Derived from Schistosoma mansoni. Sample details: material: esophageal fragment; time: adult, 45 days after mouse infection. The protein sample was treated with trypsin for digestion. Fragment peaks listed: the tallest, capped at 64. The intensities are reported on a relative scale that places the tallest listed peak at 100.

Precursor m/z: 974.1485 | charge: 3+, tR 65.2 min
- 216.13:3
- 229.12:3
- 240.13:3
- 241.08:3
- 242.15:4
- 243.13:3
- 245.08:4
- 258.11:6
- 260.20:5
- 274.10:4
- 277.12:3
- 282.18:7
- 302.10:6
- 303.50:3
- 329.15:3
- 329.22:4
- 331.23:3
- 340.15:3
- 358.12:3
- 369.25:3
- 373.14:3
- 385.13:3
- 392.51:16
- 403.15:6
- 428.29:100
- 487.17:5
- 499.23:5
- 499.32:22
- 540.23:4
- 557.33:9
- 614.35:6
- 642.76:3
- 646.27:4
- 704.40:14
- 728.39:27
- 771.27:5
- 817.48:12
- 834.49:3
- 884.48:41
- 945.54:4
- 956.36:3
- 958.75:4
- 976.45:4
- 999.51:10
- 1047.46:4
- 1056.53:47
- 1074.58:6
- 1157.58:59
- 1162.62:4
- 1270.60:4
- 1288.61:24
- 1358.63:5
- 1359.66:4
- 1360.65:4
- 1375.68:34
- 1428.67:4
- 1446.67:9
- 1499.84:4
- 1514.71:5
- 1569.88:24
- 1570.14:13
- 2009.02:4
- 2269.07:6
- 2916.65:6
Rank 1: SKIVEFLQEDGEVSAMTGDGVNDAPALK
Est. probability: 99%
Molecular formula: C125H202N32O46S
Annotated peaks:
260.20  y2
331.23  y3
499.32  y5
614.35  y6
728.39  y7
884.48  y9
999.51  y10
1056.53  y11
1157.58  y12
1288.61  y13
1359.66  y14
216.13  b2
329.22  b3
428.29  b4
557.33  b5
704.40  b6
817.48  b7
945.54  b8
1074.58  b9
1375.68  b12
1270.60  y13-H2O
1428.67  y15-H2O
229.12  int(VE)
240.13  int(APA)
242.15  int(LQ)
245.08  int(ED)
258.11  int(QE)
274.10  int(TGD)
277.12  int(EF)
282.18  int(PAL)
302.10  int(EDG)
373.14  int(QED)